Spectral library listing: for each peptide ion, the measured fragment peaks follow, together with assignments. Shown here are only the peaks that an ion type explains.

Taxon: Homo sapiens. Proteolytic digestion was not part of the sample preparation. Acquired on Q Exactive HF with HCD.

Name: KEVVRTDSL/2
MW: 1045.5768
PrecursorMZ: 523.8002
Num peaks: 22
74.061 2 imm(T)
84.045 6 imm(E-H2O)
84.081 100 imm(K-NH3)
86.097 19 imm(L/I)
88.040 2 imm(D)
101.108 7 a1
102.055 4 imm(E)
112.087 2 imm(R-NH3)
132.102 6 y1
201.124 2 y2-H2O
219.134 3 y2
240.135 9 b2-H2O
241.118 3 b2-NH3
258.146 2 b2
406.220 2 b7-NH3++
414.732 3 b7++
515.283 9 precursor-NH3++
591.311 2 y5
690.379 6 y6
789.448 16 y7
900.479 2 y8-H2O
918.490 18 y8
Assignment confidence: firm, 99%

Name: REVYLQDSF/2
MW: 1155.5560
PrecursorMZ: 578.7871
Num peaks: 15
84.045 16 imm(E-H2O)
86.097 100 imm(L/I)
101.072 23 imm(Q)
102.056 14 imm(E)
120.081 84 imm(F)
136.076 39 imm(Y)
166.087 37 y1
253.119 19 y2
385.220 11 b3
548.285 31 b4
633.373 10 a5
661.368 28 b5
789.427 20 b6
904.454 23 b7
991.485 8 b8
Assignment confidence: firm, 99%